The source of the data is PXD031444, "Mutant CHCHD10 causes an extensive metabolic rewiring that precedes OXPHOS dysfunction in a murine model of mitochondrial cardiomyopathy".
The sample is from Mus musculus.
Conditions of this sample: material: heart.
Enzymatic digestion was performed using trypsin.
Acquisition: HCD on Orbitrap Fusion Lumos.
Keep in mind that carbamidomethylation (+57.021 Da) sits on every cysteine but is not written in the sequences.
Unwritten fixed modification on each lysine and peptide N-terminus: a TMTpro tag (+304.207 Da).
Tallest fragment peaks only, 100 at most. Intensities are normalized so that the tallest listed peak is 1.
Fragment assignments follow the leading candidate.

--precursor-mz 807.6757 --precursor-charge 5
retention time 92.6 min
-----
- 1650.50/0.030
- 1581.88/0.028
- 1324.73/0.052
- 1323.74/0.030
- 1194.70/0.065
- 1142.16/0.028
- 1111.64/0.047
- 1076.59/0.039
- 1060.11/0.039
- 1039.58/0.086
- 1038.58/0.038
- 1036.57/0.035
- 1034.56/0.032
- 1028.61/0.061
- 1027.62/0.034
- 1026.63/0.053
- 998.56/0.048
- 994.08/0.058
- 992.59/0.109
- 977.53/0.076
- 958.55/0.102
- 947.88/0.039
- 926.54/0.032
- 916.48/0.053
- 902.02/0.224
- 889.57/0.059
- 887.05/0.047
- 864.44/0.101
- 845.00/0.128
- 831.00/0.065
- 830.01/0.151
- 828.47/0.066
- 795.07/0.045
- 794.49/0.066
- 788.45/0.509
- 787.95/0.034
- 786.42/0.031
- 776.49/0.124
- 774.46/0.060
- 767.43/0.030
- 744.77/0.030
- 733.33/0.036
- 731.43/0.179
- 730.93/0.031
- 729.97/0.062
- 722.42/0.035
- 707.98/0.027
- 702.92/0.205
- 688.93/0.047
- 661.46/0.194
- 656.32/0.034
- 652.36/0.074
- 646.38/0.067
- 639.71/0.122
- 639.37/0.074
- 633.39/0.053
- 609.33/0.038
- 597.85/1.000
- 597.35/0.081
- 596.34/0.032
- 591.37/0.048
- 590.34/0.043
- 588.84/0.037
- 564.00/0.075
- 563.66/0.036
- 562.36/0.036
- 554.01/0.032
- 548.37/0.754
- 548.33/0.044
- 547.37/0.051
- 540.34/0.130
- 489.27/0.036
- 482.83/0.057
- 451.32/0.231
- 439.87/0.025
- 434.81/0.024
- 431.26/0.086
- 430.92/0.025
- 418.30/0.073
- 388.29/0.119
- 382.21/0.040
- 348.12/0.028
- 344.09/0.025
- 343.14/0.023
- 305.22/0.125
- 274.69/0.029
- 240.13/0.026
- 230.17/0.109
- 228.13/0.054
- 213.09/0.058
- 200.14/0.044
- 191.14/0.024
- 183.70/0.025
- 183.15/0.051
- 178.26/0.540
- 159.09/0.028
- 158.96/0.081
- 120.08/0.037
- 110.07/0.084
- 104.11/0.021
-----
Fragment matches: 110.07 immonium H; 200.14 NI-CO internal; 213.09 DP internal; 228.13 NI internal; 274.69 y2++; 305.22 whole tag; 348.12 AM(ox)E internal; 382.21 PIGN internal; 418.30 b1; 451.32 y1; 482.83 b3++; 540.34 b4++; 548.37 y2; 562.36 EK internal; 588.84 b5-H2O++; 591.37 y10+++; 597.85 b5++; 609.33 PIGNIN internal; 633.39 AEK internal; 646.38 b6++; 661.46 y3; 702.92 b7++; 722.42 b8-H2O++; 729.97 y7++; 731.43 b8++; 744.77 y14+++; 776.49 y4; 788.45 b9++; 794.49 y8++; 830.01 y9++; 845.00 b10++; 889.57 y5; 902.02 b11++; 958.55 b12++; 994.08 b13++; 1026.63 y6; 1060.11 y13++; 1194.70 b5
Peptide call: LNKDDPIGNINLAM(ox)EIAEKHLDIPK
Confidence in the match: very likely
PTMs: oxidation on M14 | Chemical formula: C155[13C]28H305N37[15N]8O52S | Calculated monoisotopic mass: 4033.3028 Da | Precursor mass error: +9.7 ppm | Protein: Alpha-actinin-2 (Actn2, Q9JI91) | Taxon: Mus musculus | Order not fixed by the main ion series: N2-K3, M14-E15